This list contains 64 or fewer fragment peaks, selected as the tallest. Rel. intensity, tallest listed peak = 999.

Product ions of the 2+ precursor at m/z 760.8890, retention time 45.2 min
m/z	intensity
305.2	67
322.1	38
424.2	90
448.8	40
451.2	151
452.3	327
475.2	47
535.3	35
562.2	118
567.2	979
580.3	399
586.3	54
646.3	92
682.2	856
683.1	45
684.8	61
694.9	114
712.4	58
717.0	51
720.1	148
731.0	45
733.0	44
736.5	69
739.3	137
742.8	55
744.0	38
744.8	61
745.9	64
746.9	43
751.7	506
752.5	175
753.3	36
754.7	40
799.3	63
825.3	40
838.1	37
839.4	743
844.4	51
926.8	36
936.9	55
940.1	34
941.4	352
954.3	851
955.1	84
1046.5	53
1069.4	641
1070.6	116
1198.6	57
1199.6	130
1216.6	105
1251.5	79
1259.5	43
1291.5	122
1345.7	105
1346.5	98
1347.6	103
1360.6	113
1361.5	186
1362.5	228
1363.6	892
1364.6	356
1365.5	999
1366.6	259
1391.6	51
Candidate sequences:
#1 [TMTpro]-FN[Deamidated]DGSDEK[TMTpro] (99%)
Modifications: a TMTpro tag on the N-terminus, deamidation on N2 and a TMTpro tag on K8
Molecular formula: C53[13C]14H103N11[15N]4O24
Calculated monoisotopic mass: 1519.7651 Da
Mass error: -1.1 ppm
Matched intensity: 52%
Backbone bonds with an ion: 6 of 7
Protein's organism: Homo sapiens
Order taken from the database: S5-D6
Annotation:
424.2,a1
451.2,y1
452.3,b1
535.3,y7²⁺
562.2,y2-H2O
567.2,b2
580.3,y2
682.2,b3
683.1,b3 isotope
739.3,b4
751.7,p-H2O²⁺
839.4,y5
941.4,b6
954.3,y6
1069.4,y7
1070.6,y7 isotope

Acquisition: The sample derives from Homo sapiens. The proteins underwent trypsin digestion. How were the spectra acquired? On Orbitrap Fusion Lumos, using CID. Expect fragment mass errors of up to 0.5 m/z.